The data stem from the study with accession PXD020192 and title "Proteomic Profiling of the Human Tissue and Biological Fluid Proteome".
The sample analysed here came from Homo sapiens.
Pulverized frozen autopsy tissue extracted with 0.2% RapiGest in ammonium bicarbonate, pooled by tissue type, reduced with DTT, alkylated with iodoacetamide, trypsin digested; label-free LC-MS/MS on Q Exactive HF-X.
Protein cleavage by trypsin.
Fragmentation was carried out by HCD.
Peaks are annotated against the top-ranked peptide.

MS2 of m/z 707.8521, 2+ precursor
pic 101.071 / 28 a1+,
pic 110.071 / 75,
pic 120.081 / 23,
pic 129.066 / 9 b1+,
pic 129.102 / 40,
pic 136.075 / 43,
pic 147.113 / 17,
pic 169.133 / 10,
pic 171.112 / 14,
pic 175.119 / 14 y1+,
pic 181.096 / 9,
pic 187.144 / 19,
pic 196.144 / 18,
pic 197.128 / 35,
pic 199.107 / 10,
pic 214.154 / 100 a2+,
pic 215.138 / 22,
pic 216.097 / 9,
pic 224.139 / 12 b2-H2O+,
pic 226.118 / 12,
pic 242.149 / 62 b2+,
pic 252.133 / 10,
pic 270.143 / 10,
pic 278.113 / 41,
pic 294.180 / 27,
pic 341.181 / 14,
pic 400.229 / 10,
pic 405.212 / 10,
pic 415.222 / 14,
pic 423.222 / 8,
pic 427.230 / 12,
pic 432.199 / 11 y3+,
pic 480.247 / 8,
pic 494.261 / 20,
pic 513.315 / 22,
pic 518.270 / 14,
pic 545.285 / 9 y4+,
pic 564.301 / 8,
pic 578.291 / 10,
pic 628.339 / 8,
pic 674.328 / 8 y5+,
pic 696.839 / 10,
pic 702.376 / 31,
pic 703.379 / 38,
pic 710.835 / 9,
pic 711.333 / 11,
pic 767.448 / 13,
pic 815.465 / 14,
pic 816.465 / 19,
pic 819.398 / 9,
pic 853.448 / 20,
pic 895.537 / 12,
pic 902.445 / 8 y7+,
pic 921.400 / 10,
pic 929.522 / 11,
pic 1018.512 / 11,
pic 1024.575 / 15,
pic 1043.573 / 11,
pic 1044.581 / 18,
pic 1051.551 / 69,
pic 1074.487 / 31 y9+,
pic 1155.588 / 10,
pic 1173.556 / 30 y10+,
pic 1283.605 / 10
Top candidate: (+57.02)-ALVGDEVELPC(+57.02)R
Assignment confidence: 80%
Neutral mass: 1413.690 Da